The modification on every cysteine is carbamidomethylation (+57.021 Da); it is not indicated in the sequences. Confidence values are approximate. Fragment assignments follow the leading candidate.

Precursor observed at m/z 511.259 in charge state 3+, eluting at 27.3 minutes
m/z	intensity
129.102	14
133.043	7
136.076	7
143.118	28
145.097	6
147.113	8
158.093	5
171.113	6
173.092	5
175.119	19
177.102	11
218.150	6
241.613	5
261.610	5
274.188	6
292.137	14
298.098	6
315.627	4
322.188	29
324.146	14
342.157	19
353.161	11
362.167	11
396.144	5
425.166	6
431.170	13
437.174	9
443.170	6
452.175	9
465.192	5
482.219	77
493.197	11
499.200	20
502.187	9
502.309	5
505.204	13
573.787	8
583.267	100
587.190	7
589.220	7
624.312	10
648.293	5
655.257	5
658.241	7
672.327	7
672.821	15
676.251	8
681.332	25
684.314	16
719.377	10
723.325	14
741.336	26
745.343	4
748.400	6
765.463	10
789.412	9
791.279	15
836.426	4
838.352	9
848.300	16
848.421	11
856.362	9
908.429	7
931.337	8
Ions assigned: 147.113 y1 +K; 218.150 y2 +A; 789.412 y7; 573.787 y10^2+ +DEL; 624.312 y11^2+ +T; 681.332 y12^2+ +N; 171.113 b2 +GL; 129.102 y1-H2O; 672.327 y12-H2O^2+; 672.821 y12-NH3^2+; 143.118 a2
Ranking:
- GLNTDELGQKEEAK - 0.90
Modifications: none | Elemental formula: C63H106N18O26 | Share of listed intensity explained: 17% | Bonds covered: 6 of 13 | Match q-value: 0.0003 | Neutral mass: 1530.755 Da | Order not fixed by the main ion series: G1-L2, D5-L7, G8-E12
Probable co-eluting peptide: GFHCSSDGTTCFR (3+), giving 175.119 y1; 322.188 y2; 342.157 b3; 482.219 y3; 502.187 b4; 583.267 y4; 589.220 b5; 676.251 b6; 684.314 y5; 741.336 y6; 791.279 b7; 848.300 b8; 856.362 y7

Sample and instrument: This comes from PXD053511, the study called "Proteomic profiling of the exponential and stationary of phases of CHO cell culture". The sample comes from Cricetulus griseus. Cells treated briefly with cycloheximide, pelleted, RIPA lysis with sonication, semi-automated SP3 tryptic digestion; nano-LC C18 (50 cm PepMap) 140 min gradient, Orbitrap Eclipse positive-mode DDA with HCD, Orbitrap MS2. The proteins had been digested by trypsin. Spectra were recorded on Orbitrap Eclipse using HCD fragmentation.